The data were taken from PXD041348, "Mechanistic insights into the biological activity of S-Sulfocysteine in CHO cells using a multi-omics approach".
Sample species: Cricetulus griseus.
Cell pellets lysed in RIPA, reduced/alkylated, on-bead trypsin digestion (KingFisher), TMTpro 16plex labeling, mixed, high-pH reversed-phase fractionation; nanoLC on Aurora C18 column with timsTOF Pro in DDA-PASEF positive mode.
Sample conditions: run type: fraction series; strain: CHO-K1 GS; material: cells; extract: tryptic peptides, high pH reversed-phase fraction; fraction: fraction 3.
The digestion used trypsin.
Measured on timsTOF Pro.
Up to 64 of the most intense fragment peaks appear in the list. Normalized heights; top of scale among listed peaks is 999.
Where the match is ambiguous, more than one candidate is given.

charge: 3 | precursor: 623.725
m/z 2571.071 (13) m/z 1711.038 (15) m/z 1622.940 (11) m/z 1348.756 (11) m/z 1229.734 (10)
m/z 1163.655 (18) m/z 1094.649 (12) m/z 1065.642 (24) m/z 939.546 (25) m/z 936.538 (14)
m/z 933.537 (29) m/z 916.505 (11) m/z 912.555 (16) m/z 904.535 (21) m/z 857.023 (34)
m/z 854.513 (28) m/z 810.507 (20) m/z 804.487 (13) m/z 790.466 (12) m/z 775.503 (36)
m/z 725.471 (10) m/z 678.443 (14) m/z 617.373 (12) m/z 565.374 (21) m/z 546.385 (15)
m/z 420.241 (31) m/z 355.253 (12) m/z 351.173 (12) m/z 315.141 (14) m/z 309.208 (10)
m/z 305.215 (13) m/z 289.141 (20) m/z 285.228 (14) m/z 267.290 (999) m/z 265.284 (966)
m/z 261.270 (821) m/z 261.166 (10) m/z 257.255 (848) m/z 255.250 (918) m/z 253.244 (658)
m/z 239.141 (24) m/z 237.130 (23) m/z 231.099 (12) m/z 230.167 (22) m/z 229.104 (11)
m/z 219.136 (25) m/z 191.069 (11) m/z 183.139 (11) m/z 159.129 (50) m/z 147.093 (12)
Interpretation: [+304.2071]-DLK[+304.2071]EPLNK[+304.2071] (very likely)
Monoisotopic mass: 1868.1553 Da; Matched intensity: 3%; Bond coverage: 5 of 7; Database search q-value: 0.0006; Order not fixed by the main ion series: L2-K3, N7-K8
Explained peaks:
m/z 2571.071 (13)(?) m/z 1711.038 (15)(?) m/z 1622.940 (11)(?) m/z 1348.756 (11)(?) m/z 1229.734 (10)(?)
m/z 1163.655 (18)(?) m/z 1094.649 (12)(b4) m/z 1065.642 (24)(?) m/z 939.546 (25)(?) m/z 936.538 (14)(?)
m/z 933.537 (29)(?) m/z 916.505 (11)(?) m/z 912.555 (16)(?) m/z 904.535 (21)(y5) m/z 857.023 (34)(?)
m/z 854.513 (28)(?) m/z 810.507 (20)(?) m/z 804.487 (13)(?) m/z 790.466 (12)(?) m/z 775.503 (36)(y4)
m/z 725.471 (10)(y7^2) m/z 678.443 (14)(y3) m/z 617.373 (12)(?) m/z 565.374 (21)(y2) m/z 546.385 (15)(?)
m/z 420.241 (31)(b1) m/z 355.253 (12)(?) m/z 351.173 (12)(?) m/z 315.141 (14)(?) m/z 309.208 (10)(?)
m/z 305.215 (13)(cleaved tag) m/z 289.141 (20)(?) m/z 285.228 (14)(?) m/z 267.290 (999)(?) m/z 265.284 (966)(?)
m/z 261.270 (821)(?) m/z 261.166 (10)(?) m/z 257.255 (848)(?) m/z 255.250 (918)(?) m/z 253.244 (658)(?)
m/z 239.141 (24)(?) m/z 237.130 (23)(?) m/z 231.099 (12)(?) m/z 230.167 (22)(?) m/z 229.104 (11)(?)
m/z 219.136 (25)(?) m/z 191.069 (11)(?) m/z 183.139 (11)(?) m/z 159.129 (50)(?) m/z 147.093 (12)(?)